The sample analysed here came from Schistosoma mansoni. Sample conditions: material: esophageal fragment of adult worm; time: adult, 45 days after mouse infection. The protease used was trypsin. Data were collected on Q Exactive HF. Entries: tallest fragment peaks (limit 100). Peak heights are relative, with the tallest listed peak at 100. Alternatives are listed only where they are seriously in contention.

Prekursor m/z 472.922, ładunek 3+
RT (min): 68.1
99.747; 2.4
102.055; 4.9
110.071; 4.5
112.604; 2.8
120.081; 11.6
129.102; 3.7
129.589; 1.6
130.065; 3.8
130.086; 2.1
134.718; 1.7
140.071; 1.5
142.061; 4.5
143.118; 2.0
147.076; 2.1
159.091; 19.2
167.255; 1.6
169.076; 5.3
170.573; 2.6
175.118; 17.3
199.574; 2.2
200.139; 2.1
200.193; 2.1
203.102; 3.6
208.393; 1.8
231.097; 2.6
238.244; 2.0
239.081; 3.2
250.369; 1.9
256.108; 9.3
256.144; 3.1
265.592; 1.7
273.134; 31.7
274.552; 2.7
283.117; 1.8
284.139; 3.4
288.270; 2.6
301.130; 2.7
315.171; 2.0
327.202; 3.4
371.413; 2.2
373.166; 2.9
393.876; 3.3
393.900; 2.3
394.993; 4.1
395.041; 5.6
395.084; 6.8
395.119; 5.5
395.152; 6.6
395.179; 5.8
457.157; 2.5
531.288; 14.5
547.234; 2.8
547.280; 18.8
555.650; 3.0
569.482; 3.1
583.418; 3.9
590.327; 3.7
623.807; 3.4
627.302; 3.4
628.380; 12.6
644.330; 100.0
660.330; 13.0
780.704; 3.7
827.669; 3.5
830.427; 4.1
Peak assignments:
y1 +R: 175.118
y5: 531.288
y6 +E: 660.330
b3 +VNI: 327.202
immonium E: 102.055
Proposed peptide: VNIIM(ox)VAEGAIDR, high, 90%
Modified residues: oxidation on M5 | Calculated monoisotopic mass: 1415.7443 Da | Bonds covered: 4 of 12 | Observed mass: 1415.744 Da